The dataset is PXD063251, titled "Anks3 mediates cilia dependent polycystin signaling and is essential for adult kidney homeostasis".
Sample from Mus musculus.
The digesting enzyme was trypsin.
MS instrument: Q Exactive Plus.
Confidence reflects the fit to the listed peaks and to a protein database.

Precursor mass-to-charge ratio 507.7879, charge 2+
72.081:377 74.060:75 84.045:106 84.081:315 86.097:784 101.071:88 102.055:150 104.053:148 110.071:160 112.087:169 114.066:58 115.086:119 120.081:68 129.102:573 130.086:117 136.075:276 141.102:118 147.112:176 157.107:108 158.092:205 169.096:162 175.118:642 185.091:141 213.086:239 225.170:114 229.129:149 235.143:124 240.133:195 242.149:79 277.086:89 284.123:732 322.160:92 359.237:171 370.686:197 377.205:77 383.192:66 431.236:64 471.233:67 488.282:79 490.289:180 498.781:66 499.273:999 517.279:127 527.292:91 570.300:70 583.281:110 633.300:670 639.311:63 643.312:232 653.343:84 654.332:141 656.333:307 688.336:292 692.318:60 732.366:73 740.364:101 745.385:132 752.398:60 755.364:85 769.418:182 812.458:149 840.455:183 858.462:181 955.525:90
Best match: RIQEELAR
Estimated confidence: near certain, 99%
Lower-ranked matches: -
Monoisotopic mass: 1013.5618 Da; Bond coverage: 6 of 7; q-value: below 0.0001; Residues the ladder does not order: Q3-E4
Fragment assignments: 175.118: y1; 359.237: y3; 488.282: y4; 745.385: y6; 858.462: y7; 527.292: b4; 656.333: b5; 769.418: b6; 840.455: b7; 157.107: y1-H2O; 158.092: y1-NH3; 229.129: y2-NH3; 639.311: b5-NH3; 752.398: b6-NH3; 812.458: a7; 498.781: prec-H2O++; 499.273: prec-NH3++; 84.045: imm. E-H2O; 86.097: imm. L/I; 101.071: imm. Q; 102.055: imm. E; 112.087: imm. R-NH3